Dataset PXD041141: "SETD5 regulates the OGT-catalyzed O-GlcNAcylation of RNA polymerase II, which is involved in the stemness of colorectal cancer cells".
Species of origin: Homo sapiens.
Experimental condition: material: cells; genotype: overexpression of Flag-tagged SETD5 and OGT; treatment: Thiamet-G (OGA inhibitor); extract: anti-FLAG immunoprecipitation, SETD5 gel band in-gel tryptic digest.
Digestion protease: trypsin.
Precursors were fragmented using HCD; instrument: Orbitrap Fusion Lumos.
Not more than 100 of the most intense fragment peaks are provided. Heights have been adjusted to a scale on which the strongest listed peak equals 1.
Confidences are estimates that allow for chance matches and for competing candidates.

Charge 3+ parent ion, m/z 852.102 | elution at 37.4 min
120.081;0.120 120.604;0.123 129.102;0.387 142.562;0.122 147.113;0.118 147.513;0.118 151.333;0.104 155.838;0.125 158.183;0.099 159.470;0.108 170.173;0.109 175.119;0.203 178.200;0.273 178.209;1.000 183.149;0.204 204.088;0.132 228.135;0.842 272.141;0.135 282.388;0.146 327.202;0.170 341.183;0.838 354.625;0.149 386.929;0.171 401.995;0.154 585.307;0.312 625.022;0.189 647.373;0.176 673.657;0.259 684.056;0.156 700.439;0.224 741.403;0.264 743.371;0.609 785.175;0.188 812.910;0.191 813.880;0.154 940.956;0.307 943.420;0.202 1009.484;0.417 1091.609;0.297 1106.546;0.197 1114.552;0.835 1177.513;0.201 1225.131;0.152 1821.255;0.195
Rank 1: GGLVPLHNAC[Carbamidomethyl]SYGHYEVAELLVR
Confidence: good, 90%
Mods: carbamidomethylation on C10
Elemental formula: C114H176N32O33S
Intensity explained: 32%
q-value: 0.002
Protein match: Poly [ADP-ribose] polymerase tankyrase-1 (TNKS, O95271)
Location: 716-738
Organism: Homo sapiens
Neutral mass: 2553.284 Da
Peak labels: 175.119 = y1, 228.135 = b3, 327.202 = b4, 700.439 = y6, 813.880 = b15^2, 940.956 = y16^2, 1009.484 = y17^2, 1091.609 = y9, 1106.546 = b11, 1114.552 = y19^2